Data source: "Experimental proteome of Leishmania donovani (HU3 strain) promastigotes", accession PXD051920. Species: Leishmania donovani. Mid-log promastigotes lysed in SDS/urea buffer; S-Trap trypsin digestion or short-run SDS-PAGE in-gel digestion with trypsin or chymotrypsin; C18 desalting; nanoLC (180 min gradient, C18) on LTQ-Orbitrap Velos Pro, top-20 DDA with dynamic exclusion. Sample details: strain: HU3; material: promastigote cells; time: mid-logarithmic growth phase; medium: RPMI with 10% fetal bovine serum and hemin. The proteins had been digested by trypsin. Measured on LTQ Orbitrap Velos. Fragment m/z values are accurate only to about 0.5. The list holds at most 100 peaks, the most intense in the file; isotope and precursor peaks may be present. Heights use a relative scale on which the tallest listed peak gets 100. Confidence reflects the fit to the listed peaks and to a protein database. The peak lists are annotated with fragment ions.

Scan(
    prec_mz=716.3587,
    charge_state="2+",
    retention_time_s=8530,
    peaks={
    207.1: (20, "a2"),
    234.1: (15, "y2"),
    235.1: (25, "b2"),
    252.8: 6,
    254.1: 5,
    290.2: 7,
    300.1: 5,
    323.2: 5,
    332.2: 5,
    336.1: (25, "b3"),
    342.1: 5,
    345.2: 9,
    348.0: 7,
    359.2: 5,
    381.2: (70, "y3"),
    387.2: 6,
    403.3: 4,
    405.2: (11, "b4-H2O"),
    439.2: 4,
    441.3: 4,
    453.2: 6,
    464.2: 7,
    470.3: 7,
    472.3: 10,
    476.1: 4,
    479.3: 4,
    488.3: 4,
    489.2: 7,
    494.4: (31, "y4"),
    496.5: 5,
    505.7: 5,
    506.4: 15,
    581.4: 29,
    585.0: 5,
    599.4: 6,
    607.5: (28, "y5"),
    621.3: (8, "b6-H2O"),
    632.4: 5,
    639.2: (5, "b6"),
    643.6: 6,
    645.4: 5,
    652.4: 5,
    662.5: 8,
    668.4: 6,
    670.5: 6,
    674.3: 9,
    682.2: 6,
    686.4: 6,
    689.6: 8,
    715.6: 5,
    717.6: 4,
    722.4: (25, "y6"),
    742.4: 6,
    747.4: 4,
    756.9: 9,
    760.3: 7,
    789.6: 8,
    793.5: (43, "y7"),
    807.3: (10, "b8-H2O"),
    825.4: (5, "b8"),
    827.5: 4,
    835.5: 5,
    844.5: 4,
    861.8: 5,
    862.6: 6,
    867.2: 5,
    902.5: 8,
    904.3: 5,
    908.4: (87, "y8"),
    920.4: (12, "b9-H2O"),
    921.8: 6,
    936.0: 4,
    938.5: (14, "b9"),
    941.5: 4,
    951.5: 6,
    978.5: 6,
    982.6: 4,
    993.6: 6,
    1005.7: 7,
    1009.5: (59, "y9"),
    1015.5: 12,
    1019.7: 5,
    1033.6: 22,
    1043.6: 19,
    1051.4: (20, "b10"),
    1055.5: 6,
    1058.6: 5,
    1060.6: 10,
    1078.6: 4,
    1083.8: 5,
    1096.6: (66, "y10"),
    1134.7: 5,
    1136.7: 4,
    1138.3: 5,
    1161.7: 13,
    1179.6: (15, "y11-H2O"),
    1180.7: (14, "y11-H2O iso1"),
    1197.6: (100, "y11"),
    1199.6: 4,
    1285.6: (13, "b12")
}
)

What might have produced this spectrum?
SFTSTDADLLFSK (prob. 0.99)

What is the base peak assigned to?
The ion y11 gives the peak at m/z 1197.6; it corresponds to the last 11 residues (TSTDADLLFSK), charge 1+.

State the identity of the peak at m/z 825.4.
The ion observed at m/z 825.4 is b8. It represents the first 8 residues (SFTSTDAD), charge 1+.

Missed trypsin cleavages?
It has none.

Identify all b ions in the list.
b2, b3, b6, b8, b9, b10 and b12.